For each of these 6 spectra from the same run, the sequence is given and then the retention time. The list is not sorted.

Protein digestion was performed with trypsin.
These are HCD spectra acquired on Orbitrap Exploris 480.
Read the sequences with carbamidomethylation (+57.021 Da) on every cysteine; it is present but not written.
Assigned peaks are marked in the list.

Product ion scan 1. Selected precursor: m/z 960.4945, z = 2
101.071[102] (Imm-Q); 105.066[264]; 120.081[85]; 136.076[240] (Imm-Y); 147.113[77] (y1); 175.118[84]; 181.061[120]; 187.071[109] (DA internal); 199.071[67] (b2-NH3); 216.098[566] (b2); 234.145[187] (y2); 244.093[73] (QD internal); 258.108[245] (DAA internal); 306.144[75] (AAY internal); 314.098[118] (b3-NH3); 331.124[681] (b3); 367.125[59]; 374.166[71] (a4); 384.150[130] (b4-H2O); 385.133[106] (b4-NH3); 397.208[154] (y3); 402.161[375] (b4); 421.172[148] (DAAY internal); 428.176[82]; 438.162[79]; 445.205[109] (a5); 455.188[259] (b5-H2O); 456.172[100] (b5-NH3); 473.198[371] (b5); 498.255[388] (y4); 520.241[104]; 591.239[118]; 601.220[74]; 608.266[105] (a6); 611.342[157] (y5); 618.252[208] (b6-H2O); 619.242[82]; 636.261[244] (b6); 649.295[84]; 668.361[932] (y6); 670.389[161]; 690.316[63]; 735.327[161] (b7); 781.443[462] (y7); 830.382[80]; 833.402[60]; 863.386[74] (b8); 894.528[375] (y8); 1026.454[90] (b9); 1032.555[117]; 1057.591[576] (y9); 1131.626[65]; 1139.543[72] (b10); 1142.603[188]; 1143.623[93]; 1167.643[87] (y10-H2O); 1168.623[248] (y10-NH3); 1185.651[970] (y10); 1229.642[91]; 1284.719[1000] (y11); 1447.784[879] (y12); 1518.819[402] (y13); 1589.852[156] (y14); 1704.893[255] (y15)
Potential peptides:
1. SQDAAYVQYLIGLTYSK, 99%
tR = 120.6 min

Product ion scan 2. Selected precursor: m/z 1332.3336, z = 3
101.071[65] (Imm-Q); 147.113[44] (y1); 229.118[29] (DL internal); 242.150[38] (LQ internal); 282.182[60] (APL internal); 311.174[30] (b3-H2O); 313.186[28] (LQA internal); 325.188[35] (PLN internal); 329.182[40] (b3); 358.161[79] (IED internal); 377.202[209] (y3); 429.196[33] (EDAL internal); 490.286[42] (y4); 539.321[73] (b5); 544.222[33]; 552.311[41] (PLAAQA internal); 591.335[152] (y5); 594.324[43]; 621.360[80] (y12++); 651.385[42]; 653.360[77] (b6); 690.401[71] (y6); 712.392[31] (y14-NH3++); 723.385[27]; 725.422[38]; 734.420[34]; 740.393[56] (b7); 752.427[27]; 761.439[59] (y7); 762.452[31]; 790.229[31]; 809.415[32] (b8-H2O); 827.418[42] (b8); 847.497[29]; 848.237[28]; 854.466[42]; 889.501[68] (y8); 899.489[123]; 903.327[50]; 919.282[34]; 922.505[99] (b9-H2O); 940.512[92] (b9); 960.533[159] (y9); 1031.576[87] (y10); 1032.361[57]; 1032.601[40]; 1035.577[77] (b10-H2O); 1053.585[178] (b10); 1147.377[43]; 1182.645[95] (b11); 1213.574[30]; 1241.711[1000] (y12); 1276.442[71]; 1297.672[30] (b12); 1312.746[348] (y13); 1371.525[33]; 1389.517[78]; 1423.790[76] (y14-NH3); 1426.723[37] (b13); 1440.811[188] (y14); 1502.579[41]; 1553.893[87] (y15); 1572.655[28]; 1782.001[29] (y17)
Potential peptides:
1. LSQPLNSSLIEDEDDEDALEDLLQAPLAAQAVTITEK, 99%
tR = 130.6 min

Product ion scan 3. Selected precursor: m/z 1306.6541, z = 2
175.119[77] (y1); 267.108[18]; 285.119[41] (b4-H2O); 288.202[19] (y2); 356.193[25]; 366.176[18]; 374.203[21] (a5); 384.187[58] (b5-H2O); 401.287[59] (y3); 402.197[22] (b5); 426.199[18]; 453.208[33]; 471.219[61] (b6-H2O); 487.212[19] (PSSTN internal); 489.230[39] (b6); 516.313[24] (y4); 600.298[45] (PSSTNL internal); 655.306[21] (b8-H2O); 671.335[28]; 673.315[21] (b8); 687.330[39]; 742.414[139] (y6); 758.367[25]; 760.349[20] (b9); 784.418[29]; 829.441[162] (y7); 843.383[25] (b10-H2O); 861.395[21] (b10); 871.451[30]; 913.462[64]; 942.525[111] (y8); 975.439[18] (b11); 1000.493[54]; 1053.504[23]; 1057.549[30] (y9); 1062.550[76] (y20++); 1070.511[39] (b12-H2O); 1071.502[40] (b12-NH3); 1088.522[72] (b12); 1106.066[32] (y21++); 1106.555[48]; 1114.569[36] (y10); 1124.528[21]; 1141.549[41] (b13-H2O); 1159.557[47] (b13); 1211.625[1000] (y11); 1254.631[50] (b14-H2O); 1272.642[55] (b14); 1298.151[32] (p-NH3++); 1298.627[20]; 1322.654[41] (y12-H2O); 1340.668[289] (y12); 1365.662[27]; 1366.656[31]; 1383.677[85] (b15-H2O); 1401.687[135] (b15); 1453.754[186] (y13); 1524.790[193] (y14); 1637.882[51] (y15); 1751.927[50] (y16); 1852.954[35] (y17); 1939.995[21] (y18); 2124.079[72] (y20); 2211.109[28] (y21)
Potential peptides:
1. GGTSVSPSSTNLALEPGDISPEDLIR, 99%
tR = 117.6 min

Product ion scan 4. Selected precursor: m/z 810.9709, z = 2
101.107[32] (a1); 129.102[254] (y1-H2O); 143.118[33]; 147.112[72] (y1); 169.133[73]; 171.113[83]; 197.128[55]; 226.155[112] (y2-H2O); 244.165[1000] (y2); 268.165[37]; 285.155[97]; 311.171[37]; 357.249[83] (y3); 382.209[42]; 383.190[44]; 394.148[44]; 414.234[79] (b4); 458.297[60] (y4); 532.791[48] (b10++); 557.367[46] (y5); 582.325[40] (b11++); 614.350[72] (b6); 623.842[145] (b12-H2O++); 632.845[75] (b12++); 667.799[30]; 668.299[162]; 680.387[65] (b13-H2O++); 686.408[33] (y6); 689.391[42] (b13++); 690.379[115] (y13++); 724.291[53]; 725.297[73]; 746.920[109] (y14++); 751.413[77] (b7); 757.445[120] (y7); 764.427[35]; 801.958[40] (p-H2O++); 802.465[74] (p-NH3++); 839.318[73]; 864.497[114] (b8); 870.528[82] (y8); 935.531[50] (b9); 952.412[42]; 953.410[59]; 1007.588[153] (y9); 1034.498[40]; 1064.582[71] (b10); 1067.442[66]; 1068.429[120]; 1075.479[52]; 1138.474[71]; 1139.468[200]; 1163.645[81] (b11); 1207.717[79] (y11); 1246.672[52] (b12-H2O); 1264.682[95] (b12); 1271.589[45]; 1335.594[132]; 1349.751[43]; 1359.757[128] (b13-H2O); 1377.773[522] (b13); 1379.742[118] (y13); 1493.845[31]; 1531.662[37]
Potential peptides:
1. KIGDSIHIAEVTLPK, 99%
Likely also present: VANPVADLDGDEM[+15.9949]TR/2 at m/z 809.87, with 171.113 [b2] | 285.155 [b3] | 382.209 [b4] | 724.291 [y6] | 839.318 [y7] | 1138.474 [y10]
tR = 77.8 min

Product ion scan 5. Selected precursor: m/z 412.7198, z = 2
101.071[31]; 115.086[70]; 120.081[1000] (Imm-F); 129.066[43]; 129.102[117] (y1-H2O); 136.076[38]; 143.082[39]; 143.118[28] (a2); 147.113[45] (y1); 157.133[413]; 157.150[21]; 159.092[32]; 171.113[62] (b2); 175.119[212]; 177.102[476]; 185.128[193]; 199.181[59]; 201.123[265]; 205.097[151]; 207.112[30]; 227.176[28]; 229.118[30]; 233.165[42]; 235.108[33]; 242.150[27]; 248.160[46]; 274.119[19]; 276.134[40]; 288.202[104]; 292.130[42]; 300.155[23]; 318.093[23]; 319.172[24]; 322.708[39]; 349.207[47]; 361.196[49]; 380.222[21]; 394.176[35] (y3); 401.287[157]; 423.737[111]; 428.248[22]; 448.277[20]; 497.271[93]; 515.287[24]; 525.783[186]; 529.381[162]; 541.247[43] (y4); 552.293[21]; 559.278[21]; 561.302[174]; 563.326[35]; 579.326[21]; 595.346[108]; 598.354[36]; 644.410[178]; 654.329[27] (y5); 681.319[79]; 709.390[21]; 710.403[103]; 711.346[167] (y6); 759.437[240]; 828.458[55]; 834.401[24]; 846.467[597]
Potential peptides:
1. IGLFCSK, 98%
Likely also present: IAGFSDDKIIR/3 at m/z 412.23, with 175.119 [y1] | 185.128 [b2] | 242.150 [b3] | 288.202 [y2] | 401.287 [y3] | 529.381 [y4] | 644.410 [y5] | 759.437 [y6] | 834.401 [b8] | 846.467 [y7]
tR = 66.1 min

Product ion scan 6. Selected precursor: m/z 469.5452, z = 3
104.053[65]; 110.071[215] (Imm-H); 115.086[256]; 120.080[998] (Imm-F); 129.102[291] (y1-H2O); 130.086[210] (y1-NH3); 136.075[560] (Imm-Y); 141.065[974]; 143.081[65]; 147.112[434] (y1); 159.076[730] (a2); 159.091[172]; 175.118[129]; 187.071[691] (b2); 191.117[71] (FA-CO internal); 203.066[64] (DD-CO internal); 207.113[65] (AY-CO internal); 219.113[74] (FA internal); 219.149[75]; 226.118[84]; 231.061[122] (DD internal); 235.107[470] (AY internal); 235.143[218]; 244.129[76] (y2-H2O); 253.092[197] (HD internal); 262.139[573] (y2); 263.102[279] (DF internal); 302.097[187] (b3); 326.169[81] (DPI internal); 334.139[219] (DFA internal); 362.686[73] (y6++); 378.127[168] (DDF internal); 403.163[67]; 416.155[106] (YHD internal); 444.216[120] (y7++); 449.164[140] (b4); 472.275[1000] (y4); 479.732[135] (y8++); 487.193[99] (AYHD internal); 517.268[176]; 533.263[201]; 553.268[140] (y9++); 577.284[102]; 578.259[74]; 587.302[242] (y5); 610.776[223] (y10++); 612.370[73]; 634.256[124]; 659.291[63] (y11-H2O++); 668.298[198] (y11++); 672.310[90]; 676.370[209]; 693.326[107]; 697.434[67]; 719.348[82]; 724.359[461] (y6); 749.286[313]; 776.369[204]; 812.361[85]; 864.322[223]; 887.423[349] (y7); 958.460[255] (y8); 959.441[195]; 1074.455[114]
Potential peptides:
1. ADDFAYHDPIDK, 99%
tR = 62.3 min